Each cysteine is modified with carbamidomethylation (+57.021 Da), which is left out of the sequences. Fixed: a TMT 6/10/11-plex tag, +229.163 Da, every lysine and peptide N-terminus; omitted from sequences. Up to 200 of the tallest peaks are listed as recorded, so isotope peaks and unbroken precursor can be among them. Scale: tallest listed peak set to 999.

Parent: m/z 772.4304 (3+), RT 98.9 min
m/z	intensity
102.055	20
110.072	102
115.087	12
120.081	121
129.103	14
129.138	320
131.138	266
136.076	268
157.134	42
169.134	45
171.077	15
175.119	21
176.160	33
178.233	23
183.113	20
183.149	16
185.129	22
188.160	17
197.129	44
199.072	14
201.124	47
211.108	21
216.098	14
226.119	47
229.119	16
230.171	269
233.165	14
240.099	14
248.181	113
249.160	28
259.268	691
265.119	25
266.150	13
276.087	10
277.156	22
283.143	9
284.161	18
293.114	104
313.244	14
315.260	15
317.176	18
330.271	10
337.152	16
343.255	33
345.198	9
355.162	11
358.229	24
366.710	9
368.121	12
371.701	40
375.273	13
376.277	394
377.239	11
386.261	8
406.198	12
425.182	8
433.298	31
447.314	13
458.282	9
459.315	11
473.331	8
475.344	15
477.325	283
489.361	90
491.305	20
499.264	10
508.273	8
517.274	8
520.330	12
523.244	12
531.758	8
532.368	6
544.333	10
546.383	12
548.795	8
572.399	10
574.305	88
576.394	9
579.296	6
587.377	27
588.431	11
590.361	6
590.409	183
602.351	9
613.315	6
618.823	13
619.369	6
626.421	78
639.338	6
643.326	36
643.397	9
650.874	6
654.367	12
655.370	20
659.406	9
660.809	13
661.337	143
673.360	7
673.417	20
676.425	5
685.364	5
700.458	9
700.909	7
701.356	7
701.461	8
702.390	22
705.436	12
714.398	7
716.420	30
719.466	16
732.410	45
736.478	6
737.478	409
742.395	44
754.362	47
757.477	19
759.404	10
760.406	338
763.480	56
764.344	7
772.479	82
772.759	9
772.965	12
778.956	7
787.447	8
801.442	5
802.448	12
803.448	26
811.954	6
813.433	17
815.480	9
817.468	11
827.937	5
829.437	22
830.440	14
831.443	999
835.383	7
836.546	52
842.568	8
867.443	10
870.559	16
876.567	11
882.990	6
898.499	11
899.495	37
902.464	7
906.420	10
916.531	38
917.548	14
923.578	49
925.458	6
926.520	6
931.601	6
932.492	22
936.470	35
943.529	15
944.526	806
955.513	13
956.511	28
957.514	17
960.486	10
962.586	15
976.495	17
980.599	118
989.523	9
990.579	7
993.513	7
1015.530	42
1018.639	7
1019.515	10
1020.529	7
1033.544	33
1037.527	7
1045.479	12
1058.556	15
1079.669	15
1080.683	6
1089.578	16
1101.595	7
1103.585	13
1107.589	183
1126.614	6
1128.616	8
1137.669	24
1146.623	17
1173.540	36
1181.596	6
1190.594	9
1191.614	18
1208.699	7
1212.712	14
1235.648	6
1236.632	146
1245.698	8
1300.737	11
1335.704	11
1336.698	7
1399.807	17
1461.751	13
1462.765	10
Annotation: 376.277: y1 | 477.325: y2 | 590.409: y3 | 737.478: y4 | 836.546: y5 | 923.578: y6 | 980.599: y7 | 1079.669: y8 | 358.229: b1 | 574.305: b3 | 661.337: b4 | 760.406: b5 | 831.443: b6 | 944.526: b7 | 1107.589: b8 | 1236.632: b9 | 1335.704: b10 | 459.315: y2-H2O | 572.399: y3-H2O | 719.466: y4-H2O | 962.586: y7-H2O | 643.326: b4-H2O | 742.395: b5-H2O | 813.433: b6-H2O | 926.520: b7-H2O | 1089.578: b8-H2O | 1461.751: b12-H2O | 732.410: a5 | 803.448: a6 | 916.531: a7 | 157.134: int AL-CO | 185.129: int AL | 201.124: int EV-CO | 211.108: int EV-H2O | 229.119: int EV | 249.160: int LY-CO | 265.119: int YE-CO | 277.156: int LY | 293.114: int YE | 406.198: int LYE | 102.055: immonium E | 120.081: immonium F | 136.076: immonium Y | 230.171: whole tag | 129.138: reporter | 131.138: reporter | 1336.698: b10 iso1 | 1462.765: b12-H2O iso1
Call: QTDSVALYEVGSVFLTK - very likely, 90%
Modifications: only the fixed ones
Elemental formula: C100[13C]8H173N21[15N]2O32
Calculated mass: 2314.2826 Da
Mass error: -5.7 ppm
Intensity explained: 66%
Backbone bonds with an ion: 15 of 16
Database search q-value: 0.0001
Protein match: Phenylalanine--tRNA ligase beta subunit (pheT, P17922)
Species: Bacillus subtilis

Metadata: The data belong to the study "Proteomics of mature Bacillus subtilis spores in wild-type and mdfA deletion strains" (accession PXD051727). Taxonomy: Bacillus subtilis PY79. Sample conditions: strain: PY79; material: mature spores; extract: high pH reversed-phase peptide fraction; fraction: 5. Peptides were produced with trypsin as the protease. MS used: Orbitrap Fusion.